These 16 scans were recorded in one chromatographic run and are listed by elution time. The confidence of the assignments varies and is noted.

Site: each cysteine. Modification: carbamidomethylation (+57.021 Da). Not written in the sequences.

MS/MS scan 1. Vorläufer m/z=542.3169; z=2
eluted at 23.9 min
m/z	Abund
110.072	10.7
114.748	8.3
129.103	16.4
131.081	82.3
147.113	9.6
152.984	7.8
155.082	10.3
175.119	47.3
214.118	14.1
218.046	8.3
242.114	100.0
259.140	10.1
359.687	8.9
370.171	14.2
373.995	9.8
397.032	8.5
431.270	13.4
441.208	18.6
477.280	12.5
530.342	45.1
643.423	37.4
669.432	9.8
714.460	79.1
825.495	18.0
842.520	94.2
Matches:
1. [Delta:H(2)C(2)]-SQQALVQKR [85%]
2. other [15%]
Peak annotations:
ion	m/z
y1	175.119
a2	214.118
b2	242.114
b3	370.171
y3	431.270
b4	441.208
y8-NH3++	477.280
y4	530.342
y5	643.423
y6	714.460
y7-NH3	825.495
y7	842.520

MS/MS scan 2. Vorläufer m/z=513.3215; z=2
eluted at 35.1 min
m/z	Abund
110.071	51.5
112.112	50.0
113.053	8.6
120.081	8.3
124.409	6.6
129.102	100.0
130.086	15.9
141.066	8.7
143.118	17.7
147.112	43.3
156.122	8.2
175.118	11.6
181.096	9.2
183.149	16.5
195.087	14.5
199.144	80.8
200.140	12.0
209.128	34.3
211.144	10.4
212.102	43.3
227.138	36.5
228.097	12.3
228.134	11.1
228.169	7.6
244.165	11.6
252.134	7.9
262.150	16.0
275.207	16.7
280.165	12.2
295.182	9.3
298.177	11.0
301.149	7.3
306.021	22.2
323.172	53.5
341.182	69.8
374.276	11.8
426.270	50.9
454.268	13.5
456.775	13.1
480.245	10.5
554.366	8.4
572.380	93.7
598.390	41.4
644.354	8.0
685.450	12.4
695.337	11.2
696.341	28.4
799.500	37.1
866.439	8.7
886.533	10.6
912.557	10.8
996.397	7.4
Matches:
1. [Delta:H(2)C(2)]-ISNLPTVKK [85%]
2. other [15%]
Peak annotations:
ion	m/z
a1	112.112
y1-H2O	129.102
y1-NH3	130.086
y1	147.112
int(LP-CO)	183.149
a2	199.144
int(NL-CO)	200.140
b2-H2O	209.128
int(LP)	211.144
b2	227.138
int(NL)	228.134
int(VK)	228.169
y2	275.207
int(PTV-H2O)	280.165
int(PTV)	298.177
b3-H2O	323.172
b3	341.182
y3	374.276
a4	426.270
b4	454.268
y5-H2O	554.366
y5	572.380
y7	799.500
y8	886.533

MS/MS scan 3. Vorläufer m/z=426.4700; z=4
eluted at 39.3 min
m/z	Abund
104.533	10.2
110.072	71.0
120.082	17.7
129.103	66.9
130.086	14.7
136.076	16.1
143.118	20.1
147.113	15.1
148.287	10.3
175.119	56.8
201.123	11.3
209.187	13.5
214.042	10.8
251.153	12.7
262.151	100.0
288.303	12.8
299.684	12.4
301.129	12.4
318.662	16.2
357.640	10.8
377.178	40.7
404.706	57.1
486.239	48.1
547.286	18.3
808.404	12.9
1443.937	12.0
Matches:
1. ATHGGRIDYIAGLDSR with an M+1 precursor [90%]
Peak annotations:
ion	m/z
H immonium	110.072
Y immonium	136.076
y1	175.119
y2	262.151
y3	377.178
b8++	404.706
b9++	486.239
y5	547.286
b8	808.404

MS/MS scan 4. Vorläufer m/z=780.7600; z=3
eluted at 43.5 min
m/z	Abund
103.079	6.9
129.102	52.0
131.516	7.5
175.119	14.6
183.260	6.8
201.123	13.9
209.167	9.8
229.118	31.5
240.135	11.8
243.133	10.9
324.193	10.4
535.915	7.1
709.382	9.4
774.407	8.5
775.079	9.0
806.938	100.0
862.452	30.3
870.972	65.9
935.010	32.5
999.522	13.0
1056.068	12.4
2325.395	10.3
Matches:
1. EVLEKQPVLSQTEARDLVER with an M+1 precursor [90%]
Peak annotations:
ion	m/z
y1	175.119
a2	201.123
b2	229.118
int(LE)	243.133
b3-H2O	324.193
b6-H2O	709.382
prec-H2O+++	774.407
y14++	806.938
y15-NH3++	862.452
y15++	870.972
y16++	935.010
y17++	999.522
y18++	1056.068

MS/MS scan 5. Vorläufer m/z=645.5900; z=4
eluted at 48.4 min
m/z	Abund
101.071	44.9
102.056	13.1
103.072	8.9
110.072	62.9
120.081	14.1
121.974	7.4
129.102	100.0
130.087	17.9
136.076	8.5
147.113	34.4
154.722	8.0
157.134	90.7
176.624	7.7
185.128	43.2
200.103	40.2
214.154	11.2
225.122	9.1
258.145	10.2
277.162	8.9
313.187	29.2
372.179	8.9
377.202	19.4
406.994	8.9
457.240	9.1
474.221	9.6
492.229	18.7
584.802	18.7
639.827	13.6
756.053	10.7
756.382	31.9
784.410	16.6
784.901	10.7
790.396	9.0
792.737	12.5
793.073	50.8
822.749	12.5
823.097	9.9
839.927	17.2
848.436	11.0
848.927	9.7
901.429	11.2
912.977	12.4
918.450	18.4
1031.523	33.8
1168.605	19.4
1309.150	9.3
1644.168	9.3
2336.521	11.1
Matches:
1. LAQLEEAKQ[Deamidated]ASIQHIQNAIDTEK [50%]
2. LAQLEEAKQASIQHIQNAIDTEK with an M+1 precursor [25%]
3. LAQLEEAKQASIQ[Deamidated]HIQNAIDTEK [20%]
Peak annotations (top candidate):
ion	m/z
Q immonium	101.071
E immonium	102.056
H immonium	110.072
y1-H2O	129.102
y1-NH3	130.087
y1	147.113
a2	157.134
b2	185.128
int(AQ)	200.103
y2-H2O	258.145
b3	313.187
int(LEE)	372.179
y3	377.202
y4-H2O	474.221
y4	492.229
y10++	584.802
y11-H2O++	639.827
y20+++	756.382
y14++	784.410
y7	790.396
y22+++	822.749
y15-H2O++	839.927
y15++	848.927
y8-NH3	901.429
y16++	912.977
y8	918.450
y10	1168.605

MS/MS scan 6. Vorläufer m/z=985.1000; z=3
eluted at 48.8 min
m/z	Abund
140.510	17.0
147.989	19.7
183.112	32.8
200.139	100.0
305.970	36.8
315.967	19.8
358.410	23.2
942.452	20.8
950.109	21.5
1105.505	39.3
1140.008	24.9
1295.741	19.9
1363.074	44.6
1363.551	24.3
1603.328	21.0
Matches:
1. QVSTEEAQAWCRDNGDYPYFETSAK with an M+1 precursor [55%]
2. other [45%]
Peak annotations:
ion	m/z
a2	200.139
y8	942.452
y9	1105.505
y19++	1140.008
y23++	1363.074

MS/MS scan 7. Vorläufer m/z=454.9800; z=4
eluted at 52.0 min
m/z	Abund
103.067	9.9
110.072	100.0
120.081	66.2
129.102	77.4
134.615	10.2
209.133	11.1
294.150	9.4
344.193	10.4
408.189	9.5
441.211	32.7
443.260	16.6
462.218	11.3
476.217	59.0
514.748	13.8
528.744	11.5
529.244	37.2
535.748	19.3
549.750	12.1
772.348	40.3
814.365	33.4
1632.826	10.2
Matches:
1. [Acetyl]-YREWHHFLVVNM[Oxidation]K [40%]
2. other [60%]
Peak annotations:
ion	m/z
H immonium	110.072
F immonium	120.081
y1-H2O	129.102
y2	294.150
y3-CH4SO	344.193
y3	408.189
y4-CH4SO	443.260
b6++	476.217
b7++	549.750
b5	814.365

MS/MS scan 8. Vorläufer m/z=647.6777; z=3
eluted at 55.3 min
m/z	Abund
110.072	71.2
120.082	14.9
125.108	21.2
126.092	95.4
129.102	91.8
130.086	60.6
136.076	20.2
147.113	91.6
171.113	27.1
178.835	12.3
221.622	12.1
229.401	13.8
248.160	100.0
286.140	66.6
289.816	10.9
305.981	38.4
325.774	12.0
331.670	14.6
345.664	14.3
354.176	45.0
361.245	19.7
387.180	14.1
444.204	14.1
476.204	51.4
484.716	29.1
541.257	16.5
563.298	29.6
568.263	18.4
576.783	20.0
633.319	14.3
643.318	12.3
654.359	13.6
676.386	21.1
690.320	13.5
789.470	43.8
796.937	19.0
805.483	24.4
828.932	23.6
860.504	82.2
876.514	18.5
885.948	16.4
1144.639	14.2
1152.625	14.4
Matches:
1. [Carbamyl]-KNGGLGHM[Oxidation]NIALLSDLTK [50%]
2. other [50%]
Peak annotations:
ion	m/z
H immonium	110.072
y1-H2O	129.102
y1-NH3	130.086
y1	147.113
int(GL)	171.113
y2	248.160
b7-NH3++	345.664
b7++	354.176
y3	361.245
b9-NH3++	476.204
b9++	484.716
b10++	541.257
y5	563.298
b11-NH3++	568.263
b11++	576.783
b12++	633.319
y6	676.386
b7-NH3	690.320
y7	789.470
y8	860.504

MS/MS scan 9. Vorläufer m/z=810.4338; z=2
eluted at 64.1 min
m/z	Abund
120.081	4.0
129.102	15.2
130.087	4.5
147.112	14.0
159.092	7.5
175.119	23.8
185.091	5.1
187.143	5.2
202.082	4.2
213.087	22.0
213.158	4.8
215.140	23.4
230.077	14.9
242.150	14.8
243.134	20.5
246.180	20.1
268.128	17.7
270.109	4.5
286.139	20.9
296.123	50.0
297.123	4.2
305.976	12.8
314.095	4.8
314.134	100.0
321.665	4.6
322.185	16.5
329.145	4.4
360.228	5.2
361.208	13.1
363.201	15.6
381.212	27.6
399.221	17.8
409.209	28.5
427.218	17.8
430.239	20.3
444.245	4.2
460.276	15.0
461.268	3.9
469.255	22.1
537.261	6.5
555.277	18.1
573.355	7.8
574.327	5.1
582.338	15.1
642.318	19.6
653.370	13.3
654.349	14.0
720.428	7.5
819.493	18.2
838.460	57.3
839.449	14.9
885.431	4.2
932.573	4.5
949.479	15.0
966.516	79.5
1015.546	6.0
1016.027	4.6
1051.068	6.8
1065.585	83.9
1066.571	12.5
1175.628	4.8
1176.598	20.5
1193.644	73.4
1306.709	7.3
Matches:
1. [Delta:H(2)C(2)]-EGTIQVQGQALFFR [90%]
Peak annotations:
ion	m/z
F immonium	120.081
y1	175.119
a2	185.091
int(TI-CO)	187.143
b2	213.087
int(TI)	215.140
int(IQ)	242.150
a3	286.139
b3-H2O	296.123
b3	314.134
y2	322.185
a4	399.221
b4-H2O	409.209
b4	427.218
y3	469.255
b5-H2O	537.261
b5	555.277
y4	582.338
y5	653.370
b6	654.349
y7	838.460
b9-H2O	949.479
y8	966.516
y9	1065.585
y10	1193.644
y11	1306.709

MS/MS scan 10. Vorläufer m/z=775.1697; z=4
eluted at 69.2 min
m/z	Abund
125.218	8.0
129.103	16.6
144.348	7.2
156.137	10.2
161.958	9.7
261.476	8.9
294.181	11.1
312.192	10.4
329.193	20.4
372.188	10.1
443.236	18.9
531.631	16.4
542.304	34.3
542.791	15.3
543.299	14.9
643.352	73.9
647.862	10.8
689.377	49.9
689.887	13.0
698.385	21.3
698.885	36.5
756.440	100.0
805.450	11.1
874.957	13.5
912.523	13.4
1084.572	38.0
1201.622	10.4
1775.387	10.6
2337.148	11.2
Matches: not identified

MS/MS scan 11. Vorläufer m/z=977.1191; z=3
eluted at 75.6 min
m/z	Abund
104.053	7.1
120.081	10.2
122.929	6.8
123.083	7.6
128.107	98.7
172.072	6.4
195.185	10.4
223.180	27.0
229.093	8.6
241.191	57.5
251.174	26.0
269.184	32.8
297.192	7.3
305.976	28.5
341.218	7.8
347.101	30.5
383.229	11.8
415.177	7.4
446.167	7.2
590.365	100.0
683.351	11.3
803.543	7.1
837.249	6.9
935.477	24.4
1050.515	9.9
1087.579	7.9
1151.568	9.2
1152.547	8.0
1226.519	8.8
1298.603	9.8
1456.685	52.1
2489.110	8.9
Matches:
1. [Acetyl]-LLNNWDVCADMVGTFTDTEDPAKFK [35%]
2. other [65%]
Peak annotations:
ion	m/z
M immonium	104.053
F immonium	120.081
a1	128.107
int(NN)	229.093
a2	241.191
b2-H2O	251.174
b2	269.184
int(PAK)	297.192
int(CAD)	347.101
b3	383.229
int(DVCA)	446.167
y5	590.365
b5	683.351
y8	935.477
y9	1050.515
y10	1151.568
b10-NH3	1226.519
y11	1298.603
y13	1456.685

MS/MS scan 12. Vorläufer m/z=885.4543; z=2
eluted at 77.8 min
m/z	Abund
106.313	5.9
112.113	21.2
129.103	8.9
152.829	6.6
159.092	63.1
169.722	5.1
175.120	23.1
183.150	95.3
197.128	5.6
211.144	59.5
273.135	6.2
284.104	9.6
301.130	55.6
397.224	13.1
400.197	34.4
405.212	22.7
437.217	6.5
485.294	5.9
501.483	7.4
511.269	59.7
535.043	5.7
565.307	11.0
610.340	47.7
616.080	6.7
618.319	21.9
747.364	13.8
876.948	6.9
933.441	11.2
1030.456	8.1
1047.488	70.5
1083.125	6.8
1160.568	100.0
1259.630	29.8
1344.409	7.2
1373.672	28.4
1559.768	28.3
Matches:
1. [Delta:H(2)C(2)]-AIWNVINWENVTER [85%]
2. other [15%]
Peak annotations:
ion	m/z
W immonium	159.092
y1	175.120
a2	183.150
b2	211.144
int(WN-CO)	273.135
int(WN)	301.130
b3	397.224
int(WNV)	400.197
y3	405.212
b4	511.269
b5	610.340
y5	618.319
y6	747.364
prec-NH3++	876.948
y7	933.441
y8-NH3	1030.456
y8	1047.488
y9	1160.568
y10	1259.630
y11	1373.672
y12	1559.768

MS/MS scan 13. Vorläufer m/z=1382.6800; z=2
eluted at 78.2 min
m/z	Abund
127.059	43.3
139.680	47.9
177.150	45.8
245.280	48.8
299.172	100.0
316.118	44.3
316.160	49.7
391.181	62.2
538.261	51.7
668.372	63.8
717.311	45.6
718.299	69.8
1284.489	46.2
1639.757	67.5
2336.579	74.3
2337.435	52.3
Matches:
1. NALAANIDEIVFTSTGDISIYYDEK with an M+2 precursor [60%]
2. other [40%]
Peak annotations:
ion	m/z
b3	299.172
y3	391.181
b6-NH3	538.261
b7	668.372
y5	717.311

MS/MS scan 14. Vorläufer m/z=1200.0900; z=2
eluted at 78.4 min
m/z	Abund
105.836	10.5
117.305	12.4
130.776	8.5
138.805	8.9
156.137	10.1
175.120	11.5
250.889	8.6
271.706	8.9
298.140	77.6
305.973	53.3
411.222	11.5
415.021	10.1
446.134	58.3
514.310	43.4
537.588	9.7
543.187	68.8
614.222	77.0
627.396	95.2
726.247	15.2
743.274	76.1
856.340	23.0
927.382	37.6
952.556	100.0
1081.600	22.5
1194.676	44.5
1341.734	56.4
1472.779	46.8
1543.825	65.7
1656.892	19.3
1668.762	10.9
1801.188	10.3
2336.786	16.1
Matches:
1. CTSN[Ammonia-loss]PAEIAMFLEPLDLPNKR [70%]
2. other [30%]
Peak annotations:
ion	m/z
y1	175.120
int(PAE)	298.140
int(PAEI)	411.222
b4	446.134
y4	514.310
b5	543.187
b6	614.222
y5	627.396
b7-NH3	726.247
b7	743.274
b8	856.340
b9	927.382
y8	952.556
y9	1081.600
y10	1194.676
y11	1341.734
y12	1472.779
y13	1543.825
y14	1656.892

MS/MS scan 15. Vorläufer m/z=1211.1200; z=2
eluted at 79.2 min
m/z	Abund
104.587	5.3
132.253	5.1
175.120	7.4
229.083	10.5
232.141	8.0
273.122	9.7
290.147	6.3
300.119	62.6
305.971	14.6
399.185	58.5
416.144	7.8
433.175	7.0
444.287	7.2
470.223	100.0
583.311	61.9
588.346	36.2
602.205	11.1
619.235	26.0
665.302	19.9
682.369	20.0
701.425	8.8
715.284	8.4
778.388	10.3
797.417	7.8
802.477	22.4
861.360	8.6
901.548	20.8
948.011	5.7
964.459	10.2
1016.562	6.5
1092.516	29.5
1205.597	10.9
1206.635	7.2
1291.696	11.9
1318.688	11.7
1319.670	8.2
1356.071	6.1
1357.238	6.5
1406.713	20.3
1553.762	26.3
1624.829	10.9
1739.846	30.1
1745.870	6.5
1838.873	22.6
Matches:
1. [Delta:H(2)C(2)]-SDAVALVDAFDFQDVTLGSVLGR [90%]
Peak annotations:
ion	m/z
y1	175.120
b2	229.083
y2	232.141
b3	300.119
b4	399.185
y4	444.287
b5	470.223
b6	583.311
y6	588.346
b7	682.369
y7	701.425
b8	797.417
y8	802.477
y9	901.548
y10	1016.562
y12	1291.696
y13	1406.713
y15	1624.829
y16	1739.846

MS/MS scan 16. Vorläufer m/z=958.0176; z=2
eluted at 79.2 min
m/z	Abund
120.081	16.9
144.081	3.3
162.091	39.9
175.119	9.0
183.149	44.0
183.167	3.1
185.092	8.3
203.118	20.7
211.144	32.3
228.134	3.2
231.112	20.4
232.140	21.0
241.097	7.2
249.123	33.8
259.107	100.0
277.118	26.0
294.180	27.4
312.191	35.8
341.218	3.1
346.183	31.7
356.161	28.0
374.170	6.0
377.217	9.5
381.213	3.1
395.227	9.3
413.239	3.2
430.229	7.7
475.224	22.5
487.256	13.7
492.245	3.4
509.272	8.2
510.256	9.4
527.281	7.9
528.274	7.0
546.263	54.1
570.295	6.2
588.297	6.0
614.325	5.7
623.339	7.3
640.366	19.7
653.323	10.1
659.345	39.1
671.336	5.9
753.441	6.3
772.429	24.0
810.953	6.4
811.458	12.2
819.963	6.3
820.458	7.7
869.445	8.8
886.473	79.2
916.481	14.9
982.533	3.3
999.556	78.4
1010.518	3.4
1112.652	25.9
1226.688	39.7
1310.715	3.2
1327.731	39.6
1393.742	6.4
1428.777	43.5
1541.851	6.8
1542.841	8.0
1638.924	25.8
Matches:
1. [Acetyl]-FSPLTTNLINLLAENGR [85%]
2. other [15%]
Peak annotations:
ion	m/z
F immonium	120.081
a1	162.091
y1	175.119
int(PL-CO)	183.149
int(SP)	185.092
int(PL)	211.144
int(NL)	228.134
y2	232.140
a2	249.123
b2-H2O	259.107
b2	277.118
int(PLT-H2O)	294.180
int(PLT)	312.191
int(NLI)	341.218
y3	346.183
b3-H2O	356.161
b3	374.170
int(PLTT)	413.239
int(LTTN)	430.229
y4	475.224
b4	487.256
int(PLTTN)	527.281
y5	546.263
b5-H2O	570.295
b5	588.297
int(PLTTNL)	640.366
y6	659.345
b6-H2O	671.336
y7	772.429
y15-H2O++	810.953
y15-H2O++ M+1	811.458
y15++	819.963
y15++ M+1	820.458
y8-NH3	869.445
y8	886.473
b8	916.481
y9-NH3	982.533
y9	999.556
y11	1226.688
y12-NH3	1310.715
y12	1327.731
y13	1428.777
y14	1541.851
y15	1638.924

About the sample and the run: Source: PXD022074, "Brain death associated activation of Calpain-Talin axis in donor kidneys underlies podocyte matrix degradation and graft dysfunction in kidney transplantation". Organism: Homo sapiens. Recorded for this sample: run type: fraction series; material: kidney cortex biopsy, pooled; fraction: gel slice 20. The peptides result from digestion with trypsin. The instrument was Q Exactive HF.